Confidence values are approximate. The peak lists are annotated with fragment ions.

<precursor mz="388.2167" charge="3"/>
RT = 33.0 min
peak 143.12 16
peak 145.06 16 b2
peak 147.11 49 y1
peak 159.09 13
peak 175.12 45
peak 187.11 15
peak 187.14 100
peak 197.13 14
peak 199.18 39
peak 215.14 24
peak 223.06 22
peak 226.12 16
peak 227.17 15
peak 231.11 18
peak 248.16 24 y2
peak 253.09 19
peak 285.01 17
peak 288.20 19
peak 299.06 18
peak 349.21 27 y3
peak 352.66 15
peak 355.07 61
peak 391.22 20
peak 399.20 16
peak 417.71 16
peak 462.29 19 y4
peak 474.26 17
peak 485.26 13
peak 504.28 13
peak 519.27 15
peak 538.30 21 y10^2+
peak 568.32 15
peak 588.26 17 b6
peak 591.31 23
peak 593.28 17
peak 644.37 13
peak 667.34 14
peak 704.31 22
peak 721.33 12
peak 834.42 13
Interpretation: SGADKEILTTK
Confidence in the match: 0.95
Competing matches: none in contention
Modified residues: none; Formula: C49H87N13O19; Calculated mass: 1161.6241 Da; Explained intensity: 19%; Bonds covered: 7 of 10; Organism: Homo sapiens; Measured neutral mass: 1161.628 Da; Residues the ladder does not order: A3-E6

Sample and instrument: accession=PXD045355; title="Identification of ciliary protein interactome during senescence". Sample source (organism): Homo sapiens. Sample conditions: strain: RPTEC/TERT1; material: renal proximal tubular epithelial cells; genotype: APEX2 only; extract: streptavidin enrichment of biotinylated proteins. Enzyme: trypsin. MS instrument: Q Exactive.